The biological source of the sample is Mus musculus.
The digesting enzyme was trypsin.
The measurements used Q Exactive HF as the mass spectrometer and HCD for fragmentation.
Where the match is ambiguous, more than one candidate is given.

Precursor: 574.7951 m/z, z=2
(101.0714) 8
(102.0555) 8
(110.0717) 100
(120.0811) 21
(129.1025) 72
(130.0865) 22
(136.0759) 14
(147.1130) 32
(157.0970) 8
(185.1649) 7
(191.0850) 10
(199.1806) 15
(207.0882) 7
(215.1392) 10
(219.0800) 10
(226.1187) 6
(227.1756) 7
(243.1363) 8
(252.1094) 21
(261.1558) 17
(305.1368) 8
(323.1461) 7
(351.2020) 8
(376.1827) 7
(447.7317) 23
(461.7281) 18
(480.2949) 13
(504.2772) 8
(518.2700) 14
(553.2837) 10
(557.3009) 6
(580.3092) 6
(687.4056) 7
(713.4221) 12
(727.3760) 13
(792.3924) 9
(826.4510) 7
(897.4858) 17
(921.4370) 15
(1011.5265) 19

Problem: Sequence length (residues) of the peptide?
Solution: It has 11 residues.

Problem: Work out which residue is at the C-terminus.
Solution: Lysine, symbol K.

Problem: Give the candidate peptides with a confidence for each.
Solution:
1. HNAVFSAAGFK [firm]

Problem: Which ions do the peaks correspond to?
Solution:
| m/z | ion |
|---|---|
| 147.1130 | y(1) |
| 351.2020 | y(3) |
| 580.3092 | y(6) |
| 727.3760 | y(7) |
| 826.4510 | y(8) |
| 897.4858 | y(9) |
| 1011.5265 | y(10) |
| 252.1094 | b(2) |
| 323.1461 | b(3) |
| 129.1025 | y(1)-H2O |
| 130.0865 | y(1)-NH3 |
| 305.1368 | b(3)-H2O |
| 110.0717 | immonium H |
| 120.0811 | immonium F |

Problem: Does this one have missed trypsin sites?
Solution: None were missed.